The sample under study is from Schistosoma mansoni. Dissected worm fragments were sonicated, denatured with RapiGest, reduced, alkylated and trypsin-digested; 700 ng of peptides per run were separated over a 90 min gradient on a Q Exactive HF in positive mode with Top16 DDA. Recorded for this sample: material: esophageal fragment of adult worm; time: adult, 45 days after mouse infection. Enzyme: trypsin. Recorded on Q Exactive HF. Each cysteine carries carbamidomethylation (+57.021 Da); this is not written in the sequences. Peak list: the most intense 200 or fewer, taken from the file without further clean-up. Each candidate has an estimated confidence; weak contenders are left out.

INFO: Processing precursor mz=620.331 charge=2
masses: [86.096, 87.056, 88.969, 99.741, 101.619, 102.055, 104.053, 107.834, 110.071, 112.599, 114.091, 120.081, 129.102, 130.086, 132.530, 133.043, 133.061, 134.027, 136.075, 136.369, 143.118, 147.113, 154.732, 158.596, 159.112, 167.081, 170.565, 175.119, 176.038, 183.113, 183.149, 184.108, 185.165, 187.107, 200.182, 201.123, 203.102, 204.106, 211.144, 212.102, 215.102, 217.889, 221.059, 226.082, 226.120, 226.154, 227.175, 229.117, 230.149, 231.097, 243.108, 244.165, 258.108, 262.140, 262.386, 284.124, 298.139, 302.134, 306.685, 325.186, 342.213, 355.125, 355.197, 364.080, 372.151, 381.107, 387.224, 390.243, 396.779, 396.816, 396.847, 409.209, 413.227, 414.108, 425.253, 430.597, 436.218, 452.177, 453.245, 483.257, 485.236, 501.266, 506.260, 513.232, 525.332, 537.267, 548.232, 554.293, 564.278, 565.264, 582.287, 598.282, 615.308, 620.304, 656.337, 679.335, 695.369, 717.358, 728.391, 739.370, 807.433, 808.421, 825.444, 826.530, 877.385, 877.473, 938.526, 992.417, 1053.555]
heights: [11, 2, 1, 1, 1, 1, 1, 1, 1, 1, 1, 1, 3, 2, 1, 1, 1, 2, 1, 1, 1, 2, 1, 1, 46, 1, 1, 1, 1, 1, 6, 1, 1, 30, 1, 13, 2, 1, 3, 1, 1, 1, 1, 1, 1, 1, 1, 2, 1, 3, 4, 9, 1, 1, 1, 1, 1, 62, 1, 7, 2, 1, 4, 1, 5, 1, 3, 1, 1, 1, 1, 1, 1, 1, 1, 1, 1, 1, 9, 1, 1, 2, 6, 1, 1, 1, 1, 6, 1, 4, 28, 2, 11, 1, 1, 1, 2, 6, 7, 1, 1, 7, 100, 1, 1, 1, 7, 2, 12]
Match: SVDIPINQEPK
Estimated confidence: very strong, 99%
Molecular formula: C54H90N14O19; Theoretical neutral mass: 1238.6507 Da; Matched intensity: 83%; Bond coverage: 8 of 10; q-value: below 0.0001; Source protein: Major egg antigen (A0A5K4F2D7); Residues: 11-21; Measured neutral mass: 1238.647 Da
Fragment annotation: y1 at 147.11, y2 at 244.17, y4 at 501.27, y5 at 615.31, y6 at 728.39, y7 at 825.44, y7²⁺ at 413.23, y8 at 938.53, y9 at 1053.56, b2 at 187.11, b3 at 302.13, y1-H2O at 129.10, y1-NH3 at 130.09, y2-H2O at 226.15, y3-H2O at 355.20, y4-H2O at 483.26, y5-NH3 at 598.28, y7-H2O at 807.43, y7-NH3 at 808.42, b3-H2O at 284.12, a2 at 159.11, internal IP-CO at 183.15, internal DI-CO at 201.12, internal IP at 211.14, internal VD at 215.10, internal DI at 229.12, internal NQ at 243.11, internal QE at 258.11, internal PIN at 325.19, internal NQE at 372.15, internal PINQ at 453.25, internal INQE at 485.24, internal PINQE at 582.29, internal PINQEP at 679.34, immonium L/I at 86.10, immonium N at 87.06, immonium E at 102.06